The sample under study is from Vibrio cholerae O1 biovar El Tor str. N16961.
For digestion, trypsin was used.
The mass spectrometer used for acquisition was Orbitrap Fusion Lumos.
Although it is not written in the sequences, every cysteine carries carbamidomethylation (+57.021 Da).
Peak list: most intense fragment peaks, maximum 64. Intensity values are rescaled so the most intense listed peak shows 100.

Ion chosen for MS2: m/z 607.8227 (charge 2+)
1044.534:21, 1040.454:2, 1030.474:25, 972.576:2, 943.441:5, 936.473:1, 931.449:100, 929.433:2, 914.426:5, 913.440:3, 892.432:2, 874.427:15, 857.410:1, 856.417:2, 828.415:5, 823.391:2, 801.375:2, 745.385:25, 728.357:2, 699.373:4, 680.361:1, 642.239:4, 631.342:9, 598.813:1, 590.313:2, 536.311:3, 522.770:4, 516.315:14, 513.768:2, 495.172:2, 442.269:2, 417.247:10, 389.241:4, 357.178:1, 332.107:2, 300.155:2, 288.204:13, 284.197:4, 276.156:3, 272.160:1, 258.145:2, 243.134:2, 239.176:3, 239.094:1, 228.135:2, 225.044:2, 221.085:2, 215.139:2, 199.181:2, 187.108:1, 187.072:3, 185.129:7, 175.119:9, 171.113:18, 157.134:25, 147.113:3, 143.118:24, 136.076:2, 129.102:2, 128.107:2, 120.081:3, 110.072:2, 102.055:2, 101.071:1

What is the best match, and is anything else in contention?
GLLGENDVEIR [firm]

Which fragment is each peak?
102.055 E immonium, 143.118 a2, 171.113 b2, 175.119 y1, 187.072 int(GE), 215.139 int(EI-CO), 243.134 int(EI), 284.197 b3, 288.204 y2, 300.155 int(LGE), 417.247 y3, 513.768 y9-H2O^2, 516.315 y4, 522.770 y9^2, 598.813 prec-H2O^2, 631.342 y5, 728.357 y6-NH3, 745.385 y6, 856.417 y7-H2O, 874.427 y7, 913.440 y8-H2O, 914.426 y8-NH3, 931.449 y8, 1044.534 y9